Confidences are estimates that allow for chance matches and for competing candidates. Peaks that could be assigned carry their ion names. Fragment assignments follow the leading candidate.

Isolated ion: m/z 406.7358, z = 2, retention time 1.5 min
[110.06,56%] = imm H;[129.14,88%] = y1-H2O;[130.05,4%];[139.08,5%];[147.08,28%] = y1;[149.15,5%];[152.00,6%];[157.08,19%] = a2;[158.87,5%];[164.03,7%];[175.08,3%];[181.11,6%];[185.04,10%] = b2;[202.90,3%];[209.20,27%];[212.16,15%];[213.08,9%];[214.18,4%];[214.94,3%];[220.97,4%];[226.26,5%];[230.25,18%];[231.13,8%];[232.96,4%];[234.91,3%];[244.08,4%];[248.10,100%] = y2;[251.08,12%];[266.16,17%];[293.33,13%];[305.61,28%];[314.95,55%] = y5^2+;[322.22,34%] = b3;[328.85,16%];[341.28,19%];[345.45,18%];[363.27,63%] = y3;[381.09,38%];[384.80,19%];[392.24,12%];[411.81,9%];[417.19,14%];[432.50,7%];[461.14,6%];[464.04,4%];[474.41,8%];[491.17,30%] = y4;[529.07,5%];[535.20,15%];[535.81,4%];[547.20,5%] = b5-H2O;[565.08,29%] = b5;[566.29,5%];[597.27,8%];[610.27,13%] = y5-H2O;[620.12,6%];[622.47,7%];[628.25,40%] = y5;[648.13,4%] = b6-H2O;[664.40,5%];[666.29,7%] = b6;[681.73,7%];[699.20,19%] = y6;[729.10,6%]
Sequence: LAHKDTK
ID confidence: 99%
Mods: none | Molecular formula: C35H61N11O11 | Error: +2.3 ppm | Explained intensity: 57% | Bonds covered: 6 of 6 | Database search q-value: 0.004 | Neutral mass: 811.457 Da | Order taken from the database: none

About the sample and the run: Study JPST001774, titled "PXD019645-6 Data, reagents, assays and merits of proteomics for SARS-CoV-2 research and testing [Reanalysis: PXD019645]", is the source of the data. The data also support Vero E6 genome annotation and spectral libraries for DIA and PRM assays of viral proteins. Digested with trypsin. What were the spectra measured on? Orbitrap Fusion Lumos. Fragment tolerance: 0.5 m/z.